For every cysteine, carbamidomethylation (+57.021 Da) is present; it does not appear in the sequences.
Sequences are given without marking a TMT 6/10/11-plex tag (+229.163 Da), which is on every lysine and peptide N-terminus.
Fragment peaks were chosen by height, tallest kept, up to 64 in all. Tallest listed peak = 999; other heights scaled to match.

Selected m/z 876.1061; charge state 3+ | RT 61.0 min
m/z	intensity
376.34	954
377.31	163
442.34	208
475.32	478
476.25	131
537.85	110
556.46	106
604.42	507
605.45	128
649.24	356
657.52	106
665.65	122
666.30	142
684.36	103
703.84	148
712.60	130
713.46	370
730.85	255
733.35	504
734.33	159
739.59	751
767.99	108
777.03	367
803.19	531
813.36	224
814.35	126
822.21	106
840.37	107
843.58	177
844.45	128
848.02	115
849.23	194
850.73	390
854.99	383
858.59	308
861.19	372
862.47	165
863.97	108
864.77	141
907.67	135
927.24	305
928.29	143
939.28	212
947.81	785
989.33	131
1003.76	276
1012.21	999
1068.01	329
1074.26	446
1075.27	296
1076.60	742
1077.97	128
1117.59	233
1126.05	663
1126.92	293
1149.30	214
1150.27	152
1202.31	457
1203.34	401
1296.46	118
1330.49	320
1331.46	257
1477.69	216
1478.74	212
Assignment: VINQENFQQM[Oxidation]CQQEEVK (prob. 0.99)
Chemical formula: C105[13C]8H182N28[15N]2O37S2
Explained intensity: 70%
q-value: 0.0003
Protein's organism: Homo sapiens
Precursor neutral mass: 2625.296 Da
Annotated peaks:
376.34	954	y1
377.31	163	y1 M+1
442.34	208	unassigned
475.32	478	y2
476.25	131	y2 M+1
537.85	110	unassigned
556.46	106	unassigned
604.42	507	y3
605.45	128	y3 M+1
649.24	356	y8 2+
657.52	106	unassigned
665.65	122	b9 2+
666.30	142	unassigned
684.36	103	b4
703.84	148	y9-H2O 2+
712.60	130	y9 2+
713.46	370	unassigned
730.85	255	unassigned
733.35	504	y4
734.33	159	y4 M+1
739.59	751	b10 2+
767.99	108	unassigned
777.03	367	y10 2+
803.19	531	unassigned
813.36	224	b5
814.35	126	b5 M+1
822.21	106	unassigned
840.37	107	unassigned
843.58	177	unassigned
844.45	128	unassigned
848.02	115	unassigned
849.23	194	unassigned
850.73	390	y11 2+
854.99	383	unassigned
858.59	308	unassigned
861.19	372	y5
862.47	165	unassigned
863.97	108	unassigned
864.77	141	unassigned
907.67	135	y12 2+
927.24	305	b6
928.29	143	b6 M+1
939.28	212	unassigned
947.81	785	b13 2+
989.33	131	y6
1003.76	276	unassigned
1012.21	999	b14 2+
1068.01	329	unassigned
1074.26	446	b7
1075.27	296	b7 M+1
1076.60	742	b15 2+
1077.97	128	unassigned
1117.59	233	unassigned
1126.05	663	b16 2+
1126.92	293	unassigned
1149.30	214	y7 or y16 2+
1150.27	152	unassigned
1202.31	457	b8
1203.34	401	b8 M+1
1296.46	118	y8
1330.49	320	b9
1331.46	257	b9 M+1
1477.69	216	b10
1478.74	212	b10 M+1

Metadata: The sample originates from Homo sapiens. Recorded for this sample: run type: fraction series; material: hiPSC-derived pancreatic endocrine cells and adult pancreatic islets (mixed in TMT pool); extract: basic pH reversed-phase peptide fraction. Proteins were subjected to digestion with trypsin. Precursors were fragmented using CID; instrument: Orbitrap Fusion. The fragment scans are low resolution (about ±0.5 m/z).